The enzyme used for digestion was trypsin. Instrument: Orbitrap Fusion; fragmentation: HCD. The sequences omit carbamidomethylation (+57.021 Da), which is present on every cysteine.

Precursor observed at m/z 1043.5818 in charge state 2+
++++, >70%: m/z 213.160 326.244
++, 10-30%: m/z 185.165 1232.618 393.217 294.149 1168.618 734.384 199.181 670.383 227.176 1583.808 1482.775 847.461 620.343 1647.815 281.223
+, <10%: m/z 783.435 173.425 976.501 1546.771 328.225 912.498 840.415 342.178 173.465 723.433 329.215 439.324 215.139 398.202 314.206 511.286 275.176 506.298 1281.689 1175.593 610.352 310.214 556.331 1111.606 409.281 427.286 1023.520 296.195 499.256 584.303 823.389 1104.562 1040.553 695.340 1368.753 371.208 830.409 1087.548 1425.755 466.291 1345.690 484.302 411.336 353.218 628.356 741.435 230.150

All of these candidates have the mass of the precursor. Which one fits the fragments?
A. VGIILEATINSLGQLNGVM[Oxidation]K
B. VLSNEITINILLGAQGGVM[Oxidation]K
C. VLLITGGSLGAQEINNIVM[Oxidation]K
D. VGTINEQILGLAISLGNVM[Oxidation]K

C
Tally of matched b and y ions: 2 for A, 3 for B, 16 for C and 2 for D.

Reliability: 0.99
Ions assigned: 294.15 = y2, 393.22 = y3, 506.30 = y4, 620.34 = y5, 734.38 = y6, 847.46 = y7, 976.50 = y8, 1104.56 = y9, 1175.59 = y10, 1232.62 = y11, 1345.69 = y12, 1546.77 = y15, 1647.82 = y16, 213.16 = b2, 326.24 = b3, 439.32 = b4, 741.44 = b8, 230.15 = y2-CH4SO, 329.22 = y3-CH4SO, 670.38 = y6-CH4SO, 1087.55 = y9-NH3, 1111.61 = y10-CH4SO, 1168.62 = y11-CH4SO, 1425.76 = y14-CH4SO, 1482.78 = y15-CH4SO, 723.43 = b8-H2O, 185.17 = a2, 215.14 = internal IT